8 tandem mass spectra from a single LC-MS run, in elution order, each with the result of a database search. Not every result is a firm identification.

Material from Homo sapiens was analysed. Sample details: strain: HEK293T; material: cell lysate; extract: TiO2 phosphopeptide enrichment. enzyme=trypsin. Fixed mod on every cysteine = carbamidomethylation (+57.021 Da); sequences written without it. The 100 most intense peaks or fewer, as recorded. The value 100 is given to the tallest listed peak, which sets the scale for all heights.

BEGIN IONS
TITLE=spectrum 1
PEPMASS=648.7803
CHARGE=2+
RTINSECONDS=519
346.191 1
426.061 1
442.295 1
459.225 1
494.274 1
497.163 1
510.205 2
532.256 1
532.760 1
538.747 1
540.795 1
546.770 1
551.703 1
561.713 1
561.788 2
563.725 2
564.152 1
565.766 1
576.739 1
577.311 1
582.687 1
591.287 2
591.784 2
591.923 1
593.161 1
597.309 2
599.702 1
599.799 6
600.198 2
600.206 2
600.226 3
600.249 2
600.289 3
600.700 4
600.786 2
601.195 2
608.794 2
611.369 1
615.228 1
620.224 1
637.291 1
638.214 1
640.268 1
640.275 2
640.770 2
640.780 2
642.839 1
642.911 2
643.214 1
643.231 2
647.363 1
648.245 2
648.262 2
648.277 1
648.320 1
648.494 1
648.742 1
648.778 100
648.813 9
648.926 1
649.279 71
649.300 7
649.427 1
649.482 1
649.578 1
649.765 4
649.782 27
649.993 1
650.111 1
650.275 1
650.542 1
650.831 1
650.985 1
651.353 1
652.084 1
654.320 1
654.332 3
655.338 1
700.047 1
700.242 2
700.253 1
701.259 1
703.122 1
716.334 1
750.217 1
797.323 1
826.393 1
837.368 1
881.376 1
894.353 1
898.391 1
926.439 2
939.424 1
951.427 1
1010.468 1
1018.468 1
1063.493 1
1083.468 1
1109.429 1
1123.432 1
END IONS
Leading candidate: Y(ph)ENRGPPGGNR, probability 0.90
Formula: C50H78N19O20P | Monoisotopic mass: 1295.5408 Da | Bonds covered: 4 of 10 | Order not shown by the fragments: Y1-R4, G8-N10
Matched peaks:
561.713 b10(2+)
597.309 y6
599.799 prec-98(2+)
615.228 a4
640.268 prec-17(2+)
643.231 b4
648.778 prec(2+)
649.279 prec(2+) 13C
654.332 y7
655.338 y7 13C
700.242 b5
894.353 b7

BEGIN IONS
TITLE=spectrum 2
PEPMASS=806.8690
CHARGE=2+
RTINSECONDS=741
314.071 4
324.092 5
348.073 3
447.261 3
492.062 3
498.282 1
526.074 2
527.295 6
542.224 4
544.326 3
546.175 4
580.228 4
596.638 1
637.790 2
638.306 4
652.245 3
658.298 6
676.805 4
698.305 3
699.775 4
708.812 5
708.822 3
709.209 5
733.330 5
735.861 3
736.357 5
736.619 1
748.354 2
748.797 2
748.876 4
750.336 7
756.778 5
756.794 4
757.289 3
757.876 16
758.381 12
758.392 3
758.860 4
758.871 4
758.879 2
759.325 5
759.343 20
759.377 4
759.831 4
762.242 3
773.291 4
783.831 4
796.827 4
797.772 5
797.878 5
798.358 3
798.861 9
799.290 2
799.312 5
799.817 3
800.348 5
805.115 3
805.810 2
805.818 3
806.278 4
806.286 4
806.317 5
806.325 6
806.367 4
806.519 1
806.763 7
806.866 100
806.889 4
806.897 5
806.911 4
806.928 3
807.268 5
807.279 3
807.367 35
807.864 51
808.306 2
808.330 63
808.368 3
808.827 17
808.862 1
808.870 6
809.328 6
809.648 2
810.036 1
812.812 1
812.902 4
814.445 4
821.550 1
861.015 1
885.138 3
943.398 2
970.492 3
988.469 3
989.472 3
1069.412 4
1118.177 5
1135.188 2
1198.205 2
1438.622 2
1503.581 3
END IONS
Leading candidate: KLTS(ph)DEEGEPSGKR, probability 0.60 or KLT(ph)SDEEGEPSGKR, probability 0.30
Matched peaks, taking the likeliest candidate:
447.261 y4
527.295 y5-17
544.326 y5
757.876 prec-98(2+)
758.381 prec-98(2+) 13C
797.878 prec-18(2+)
798.358 prec-17(2+)
806.866 prec(2+)
988.469 y9
989.472 y9 13C
1069.412 b9
1438.622 b13

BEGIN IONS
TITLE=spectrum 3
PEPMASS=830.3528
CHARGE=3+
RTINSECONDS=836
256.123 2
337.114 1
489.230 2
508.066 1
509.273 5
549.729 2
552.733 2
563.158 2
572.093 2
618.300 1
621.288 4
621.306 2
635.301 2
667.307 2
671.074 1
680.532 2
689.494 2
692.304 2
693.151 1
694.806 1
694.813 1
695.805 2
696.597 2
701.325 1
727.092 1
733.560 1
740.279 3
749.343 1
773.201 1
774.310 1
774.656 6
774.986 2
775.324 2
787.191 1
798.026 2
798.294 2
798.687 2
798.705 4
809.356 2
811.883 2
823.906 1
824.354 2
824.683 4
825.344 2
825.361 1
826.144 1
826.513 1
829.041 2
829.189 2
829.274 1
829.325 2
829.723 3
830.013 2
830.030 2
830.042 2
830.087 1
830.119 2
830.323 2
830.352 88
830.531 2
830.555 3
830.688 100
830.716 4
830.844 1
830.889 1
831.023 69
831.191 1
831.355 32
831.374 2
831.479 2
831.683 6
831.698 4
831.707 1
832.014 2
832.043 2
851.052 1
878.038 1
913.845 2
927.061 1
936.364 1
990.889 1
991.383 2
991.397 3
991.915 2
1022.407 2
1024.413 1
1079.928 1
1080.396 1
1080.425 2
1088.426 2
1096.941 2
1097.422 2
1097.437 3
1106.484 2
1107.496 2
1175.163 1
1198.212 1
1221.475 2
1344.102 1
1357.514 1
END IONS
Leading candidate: APKPDGPGGGPGGSHMGGNY(ph)GDDRR, probability 0.90
Formula: C98H150N35O38PS | Monoisotopic mass: 2488.0339 Da | Bonds covered: 8 of 24 | Order not shown by the fragments: A1-K3, P4-D5, G6-P7, G8-S14, M16-Y20, G21-D22
Matched peaks:
509.273 b5
618.300 y5
635.301 b15(2+)
692.304 b16-17(2+)
749.343 b18-17(2+)
824.354 prec-18(3+)
824.683 prec-17(3+)
830.352 prec(3+)
830.688 prec(3+) 13C
913.845 y18(2+)
936.364 b20(2+)
990.889 y20(2+)
991.383 y20(2+) 13C
1022.407 b22(2+)
1079.928 b23(2+)
1080.425 b23(2+) 13C
1088.426 y22-17(2+)
1096.941 y22(2+)
1097.437 y22(2+) 13C
1357.514 y11

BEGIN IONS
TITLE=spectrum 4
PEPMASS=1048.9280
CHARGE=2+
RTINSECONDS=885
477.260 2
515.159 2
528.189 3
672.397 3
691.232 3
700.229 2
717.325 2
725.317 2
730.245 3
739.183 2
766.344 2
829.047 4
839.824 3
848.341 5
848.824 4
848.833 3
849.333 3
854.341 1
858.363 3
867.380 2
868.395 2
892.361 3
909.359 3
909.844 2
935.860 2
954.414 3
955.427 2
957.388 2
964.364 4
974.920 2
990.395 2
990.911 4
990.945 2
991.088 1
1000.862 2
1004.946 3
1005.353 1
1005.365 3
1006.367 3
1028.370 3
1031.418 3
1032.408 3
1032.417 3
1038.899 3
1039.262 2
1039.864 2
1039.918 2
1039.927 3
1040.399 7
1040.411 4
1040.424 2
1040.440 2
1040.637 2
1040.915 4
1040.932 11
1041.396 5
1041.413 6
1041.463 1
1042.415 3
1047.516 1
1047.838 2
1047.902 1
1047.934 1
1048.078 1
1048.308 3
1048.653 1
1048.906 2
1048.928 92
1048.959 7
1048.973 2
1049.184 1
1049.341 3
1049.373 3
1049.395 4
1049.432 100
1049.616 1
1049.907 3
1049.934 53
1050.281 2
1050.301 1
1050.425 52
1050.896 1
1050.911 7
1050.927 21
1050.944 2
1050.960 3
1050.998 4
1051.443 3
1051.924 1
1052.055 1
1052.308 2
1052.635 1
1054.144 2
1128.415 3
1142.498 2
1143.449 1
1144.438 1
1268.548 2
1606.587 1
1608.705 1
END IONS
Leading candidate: QVSSPY(ph)SQGESTCETQTK, probability 0.85
Formula: C81H130N23O38PS | Monoisotopic mass: 2095.8405 Da | Bonds covered: 7 of 17 | Order not shown by the fragments: Q1-S4, P5-S7, G9-E10, C13-E14, T15-K18
Matched peaks:
477.260 y4
766.344 y6
839.824 y14-17(2+)
848.341 y14(2+)
867.380 y7
954.414 y8
957.388 b8
1039.918 prec-18(2+)
1040.411 prec-17(2+)
1048.928 prec(2+)
1143.449 b10
1268.548 y11

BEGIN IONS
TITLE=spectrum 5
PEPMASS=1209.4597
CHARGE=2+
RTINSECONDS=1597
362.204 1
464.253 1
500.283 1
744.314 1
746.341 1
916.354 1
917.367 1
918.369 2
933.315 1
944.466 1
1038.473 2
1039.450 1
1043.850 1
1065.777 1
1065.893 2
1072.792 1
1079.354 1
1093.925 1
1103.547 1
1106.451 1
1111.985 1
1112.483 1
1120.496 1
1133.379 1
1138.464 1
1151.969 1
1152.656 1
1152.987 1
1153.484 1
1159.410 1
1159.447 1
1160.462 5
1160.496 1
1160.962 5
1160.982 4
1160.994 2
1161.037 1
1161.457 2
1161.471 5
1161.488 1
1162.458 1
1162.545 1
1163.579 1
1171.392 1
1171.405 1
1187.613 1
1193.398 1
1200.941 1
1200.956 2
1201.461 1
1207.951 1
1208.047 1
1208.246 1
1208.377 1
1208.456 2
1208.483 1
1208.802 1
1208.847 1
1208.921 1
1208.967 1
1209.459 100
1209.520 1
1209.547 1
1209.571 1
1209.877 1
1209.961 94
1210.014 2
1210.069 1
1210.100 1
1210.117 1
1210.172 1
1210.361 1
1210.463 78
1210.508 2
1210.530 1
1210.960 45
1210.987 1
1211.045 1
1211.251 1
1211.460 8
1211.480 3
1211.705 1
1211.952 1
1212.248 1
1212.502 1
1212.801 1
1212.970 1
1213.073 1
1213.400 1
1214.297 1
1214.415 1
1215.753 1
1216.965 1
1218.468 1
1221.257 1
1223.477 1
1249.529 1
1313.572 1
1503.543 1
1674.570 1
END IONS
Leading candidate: RDDIEDGDSMIS(ph)SATS(ph)DTGSAK, probability 0.10 or RDDIEDGDSMISS(ph)ATS(ph)DTGSAK, probability 0.10 or RDDIEDGDSMIS(ph)S(ph)ATSDTGSAK, probability 0.10
Matched peaks, taking the likeliest candidate:
362.204 y4
744.314 b6
916.354 b8
917.367 y9
1160.462 prec-98(2+)
1160.962 prec-98(2+) 13C
1171.392 y11
1200.941 prec-17(2+)
1209.459 prec(2+)
1674.570 y16

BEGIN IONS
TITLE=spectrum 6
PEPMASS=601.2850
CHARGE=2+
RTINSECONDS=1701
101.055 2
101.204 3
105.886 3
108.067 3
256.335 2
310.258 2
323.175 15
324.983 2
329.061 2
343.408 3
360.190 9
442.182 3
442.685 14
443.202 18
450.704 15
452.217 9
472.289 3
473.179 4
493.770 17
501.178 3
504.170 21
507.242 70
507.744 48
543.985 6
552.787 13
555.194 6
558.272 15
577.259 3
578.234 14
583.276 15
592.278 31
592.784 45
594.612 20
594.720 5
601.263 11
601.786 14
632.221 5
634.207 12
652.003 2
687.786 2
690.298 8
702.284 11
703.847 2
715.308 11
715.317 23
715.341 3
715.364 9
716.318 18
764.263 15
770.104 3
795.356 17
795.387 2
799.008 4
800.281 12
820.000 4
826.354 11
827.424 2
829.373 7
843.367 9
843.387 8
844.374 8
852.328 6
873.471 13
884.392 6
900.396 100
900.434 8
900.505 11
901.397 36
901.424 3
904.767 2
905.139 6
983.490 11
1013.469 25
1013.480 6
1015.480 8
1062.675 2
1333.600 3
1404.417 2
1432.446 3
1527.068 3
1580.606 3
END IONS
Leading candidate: STLGQY(ph)SPLR, probability 0.99
Formula: C49H81N14O19P | Monoisotopic mass: 1200.5540 Da | Bonds covered: 5 of 9 | Order not shown by the fragments: S1-T2, S7-R10
Matched peaks:
442.182 y7-17(2+)
450.704 y7(2+)
472.289 y4
507.242 y8(2+)
507.744 y8(2+) 13C
592.278 prec-18(2+)
592.784 prec-18(2+) 13C
715.317 y5
716.318 y5 13C
800.281 b7-17
826.354 y6-17
843.367 y6
844.374 y6 13C
900.396 y7
901.397 y7 13C
1013.480 y8

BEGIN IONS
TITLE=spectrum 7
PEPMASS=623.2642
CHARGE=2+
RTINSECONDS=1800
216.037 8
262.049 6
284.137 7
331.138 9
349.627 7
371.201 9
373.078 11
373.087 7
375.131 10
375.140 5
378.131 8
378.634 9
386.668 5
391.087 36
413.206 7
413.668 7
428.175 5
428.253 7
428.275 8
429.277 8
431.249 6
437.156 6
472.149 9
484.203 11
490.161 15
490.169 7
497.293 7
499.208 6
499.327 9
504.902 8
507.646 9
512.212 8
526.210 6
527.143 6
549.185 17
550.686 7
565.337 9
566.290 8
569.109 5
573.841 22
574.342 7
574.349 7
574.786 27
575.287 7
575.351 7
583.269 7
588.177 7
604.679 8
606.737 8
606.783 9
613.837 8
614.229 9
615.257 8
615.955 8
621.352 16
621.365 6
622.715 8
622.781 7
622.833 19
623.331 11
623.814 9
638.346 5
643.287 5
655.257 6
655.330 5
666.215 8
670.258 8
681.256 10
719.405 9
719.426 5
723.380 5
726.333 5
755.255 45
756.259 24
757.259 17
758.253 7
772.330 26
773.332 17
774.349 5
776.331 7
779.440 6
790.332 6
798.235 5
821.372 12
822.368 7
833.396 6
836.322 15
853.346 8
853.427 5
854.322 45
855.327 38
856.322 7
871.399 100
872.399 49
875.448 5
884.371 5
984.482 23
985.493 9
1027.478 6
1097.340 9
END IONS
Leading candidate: KATVY(ph)EVIY(ph), probability 0.95
Formula: C52H82N10O21P2 | Monoisotopic mass: 1244.5131 Da | Bonds covered: 4 of 8 | Order not shown by the fragments: K1-Y5
Matched peaks:
262.049 y1
375.131 y2
386.668 b6(2+)
643.287 b5
772.330 b6
773.332 b6 13C
871.399 b7
872.399 b7 13C
984.482 b8
985.493 b8 13C

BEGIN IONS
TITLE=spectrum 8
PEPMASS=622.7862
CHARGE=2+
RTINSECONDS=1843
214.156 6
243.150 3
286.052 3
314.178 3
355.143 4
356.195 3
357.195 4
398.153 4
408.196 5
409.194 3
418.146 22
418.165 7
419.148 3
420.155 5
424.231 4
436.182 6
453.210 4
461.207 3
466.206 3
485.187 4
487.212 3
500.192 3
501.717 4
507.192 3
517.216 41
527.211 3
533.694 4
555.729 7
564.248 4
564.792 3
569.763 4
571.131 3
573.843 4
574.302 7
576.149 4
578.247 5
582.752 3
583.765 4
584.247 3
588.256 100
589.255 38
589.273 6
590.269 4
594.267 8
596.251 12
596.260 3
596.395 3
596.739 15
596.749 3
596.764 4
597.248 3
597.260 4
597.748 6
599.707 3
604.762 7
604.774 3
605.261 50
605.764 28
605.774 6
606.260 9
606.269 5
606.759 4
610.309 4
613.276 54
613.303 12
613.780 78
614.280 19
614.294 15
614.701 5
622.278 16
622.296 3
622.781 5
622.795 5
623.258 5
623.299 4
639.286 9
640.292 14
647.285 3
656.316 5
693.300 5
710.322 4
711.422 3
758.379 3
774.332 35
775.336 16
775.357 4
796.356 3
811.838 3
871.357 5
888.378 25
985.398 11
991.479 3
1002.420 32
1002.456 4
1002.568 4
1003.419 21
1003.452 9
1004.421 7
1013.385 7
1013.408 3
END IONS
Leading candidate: QLNNWAVY(ph)R selected as M+1, probability 0.90
Formula: C53H79N16O17P | Monoisotopic mass: 1242.5547 Da | Bonds covered: 6 of 8 | Order not shown by the fragments: Q1-L2, Y8-R9
Matched peaks:
214.156 a2
356.195 b3
357.195 internal WAV
418.146 y2
419.148 y2 13C
436.182 y6-17(2+)
453.210 b4-17
500.192 y3-17
501.717 y7(2+)
517.216 y3
588.256 y4
589.255 y4 13C
613.276 prec-18(2+)
613.780 prec-17(2+)
614.280 prec-17(2+) 13C
639.286 b5-17
640.292 b5-17 13C
656.316 b5
710.322 b6-17
774.332 y5
775.336 y5 13C
871.357 y6-17
888.378 y6
985.398 y7-17
1002.420 y7
1003.419 y7 13C
1004.421 y7 13C2